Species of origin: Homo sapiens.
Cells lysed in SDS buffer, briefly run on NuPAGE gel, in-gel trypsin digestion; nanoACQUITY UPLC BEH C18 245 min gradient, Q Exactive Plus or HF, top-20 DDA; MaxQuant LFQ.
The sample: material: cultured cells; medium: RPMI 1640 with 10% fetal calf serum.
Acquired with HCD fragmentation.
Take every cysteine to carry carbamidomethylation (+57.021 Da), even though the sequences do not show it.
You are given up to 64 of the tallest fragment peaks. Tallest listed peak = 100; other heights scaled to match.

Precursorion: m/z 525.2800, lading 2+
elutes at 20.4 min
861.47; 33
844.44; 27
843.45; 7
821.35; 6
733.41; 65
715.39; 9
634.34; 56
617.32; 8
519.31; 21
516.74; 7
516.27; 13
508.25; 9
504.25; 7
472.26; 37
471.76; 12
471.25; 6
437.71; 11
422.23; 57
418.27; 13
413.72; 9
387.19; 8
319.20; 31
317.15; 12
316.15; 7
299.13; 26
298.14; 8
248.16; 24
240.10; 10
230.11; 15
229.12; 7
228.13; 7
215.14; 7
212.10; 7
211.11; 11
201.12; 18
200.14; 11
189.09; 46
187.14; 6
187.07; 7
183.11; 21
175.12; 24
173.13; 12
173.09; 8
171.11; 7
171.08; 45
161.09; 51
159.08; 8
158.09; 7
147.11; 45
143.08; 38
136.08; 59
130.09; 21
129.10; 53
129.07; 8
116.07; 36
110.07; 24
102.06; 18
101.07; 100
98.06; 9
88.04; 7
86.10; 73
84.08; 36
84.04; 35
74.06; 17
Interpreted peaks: {"101.07": "imm Q", "733.41": "y(7)", "422.23": "y(8)-18^2", "634.34": "y(6)", "129.10": "y(1)-18", "161.09": "a(2)", "189.09": "b(2)", "147.11": "y(1)", "171.08": "b(2)-18", "84.08": "imm K-17", "84.04": "imm Q-17", "861.47": "y(8)", "319.20": "y(3)", "844.44": "y(8)-17", "299.13": "b(3)-18", "248.16": "y(2)", "130.09": "y(1)-17", "183.11": "int TV-18", "519.31": "y(5)", "201.12": "int TV", "74.06": "imm T", "230.11": "int TQ", "516.27": "prec-18^2", "418.27": "y(4)", "317.15": "b(3)", "173.13": "int TV-28", "200.14": "int QV-28", "715.39": "y(7)-18", "387.19": "int DTVA", "173.09": "int AT", "298.14": "int VDT-18", "171.11": "int VA", "212.10": "int TQ-18", "316.15": "int VDT", "88.04": "imm D", "228.13": "int QV", "843.45": "y(8)-18"}
Proposed peptides:
1. STQVDTVATK (0.99)
PTMs: none | Molecular formula: C43H76N12O18 | Calculated mass: 1048.5401 Da | Precursor mass error: +5.1 ppm | Matched intensity: 68% | From protein: Amino acid transporter heavy chain SLC3A2 (SLC3A2, P08195) | Residues: 320-329 | Measured neutral mass: 1048.545 Da | Stretches of unproven order: S1-T2